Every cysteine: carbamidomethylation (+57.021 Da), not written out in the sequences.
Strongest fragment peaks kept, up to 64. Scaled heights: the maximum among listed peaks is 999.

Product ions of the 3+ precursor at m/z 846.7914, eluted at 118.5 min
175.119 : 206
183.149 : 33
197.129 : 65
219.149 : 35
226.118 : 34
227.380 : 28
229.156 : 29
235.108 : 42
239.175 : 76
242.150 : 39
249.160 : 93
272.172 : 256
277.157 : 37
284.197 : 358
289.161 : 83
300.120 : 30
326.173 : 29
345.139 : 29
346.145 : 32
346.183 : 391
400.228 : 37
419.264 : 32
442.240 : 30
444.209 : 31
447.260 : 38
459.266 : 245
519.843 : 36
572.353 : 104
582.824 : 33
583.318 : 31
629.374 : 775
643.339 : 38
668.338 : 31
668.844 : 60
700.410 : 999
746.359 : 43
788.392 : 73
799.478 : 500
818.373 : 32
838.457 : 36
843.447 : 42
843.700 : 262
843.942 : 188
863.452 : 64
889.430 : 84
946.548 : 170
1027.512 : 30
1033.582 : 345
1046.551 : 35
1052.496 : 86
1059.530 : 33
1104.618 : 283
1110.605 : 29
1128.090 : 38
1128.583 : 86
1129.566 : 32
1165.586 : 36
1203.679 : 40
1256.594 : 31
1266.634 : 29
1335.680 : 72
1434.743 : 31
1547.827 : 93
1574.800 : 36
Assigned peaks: [(175.119, "y1 +R"), (289.161, "y2 +N"), (346.183, "y3 +G"), (459.266, "y4 +L"), (572.353, "y5 +L"), (629.374, "y6 +G"), (700.410, "y7 +A"), (799.478, "y8 +V"), (946.548, "y9 +F"), (1033.582, "y10 +S"), (1104.618, "y11 +A"), (1203.679, "y12 +V"), (1547.827, "y15 +TQD"), (838.457, "y16^2 +K"), (1046.551, "y20^2"), (1128.090, "y21^2 +Y"), (284.197, "b3 +GLL"), (447.260, "b4 +Y"), (863.452, "b8"), (1335.680, "b12"), (668.338, "b12^2"), (1434.743, "b13 +V"), (442.240, "y4-NH3"), (1574.800, "b15-H2O"), (788.392, "b15-NH3^2"), (419.264, "a4"), (235.108, "SF internal"), (242.150, "AGL internal"), (249.160, "LY-CO internal"), (277.157, "LY internal"), (345.139, "TQD internal"), (444.209, "TQDV internal"), (1128.583, "y21^2 M+1")]
Likeliest peptide: GLLYTDTVKTQDVASFVAGLLGNR
Certainty: high, 99%
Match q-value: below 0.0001; Protein's organism: Myxococcus xanthus; Measured neutral mass: 2537.352 Da

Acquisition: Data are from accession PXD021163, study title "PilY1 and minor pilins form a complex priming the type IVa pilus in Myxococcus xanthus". In terms of species, the sample is from Myxococcus xanthus DK 1622. Sample details: strain: DK1622 derivative. Proteins were cut into peptides with trypsin. The experiment used Q Exactive as its mass spectrometer.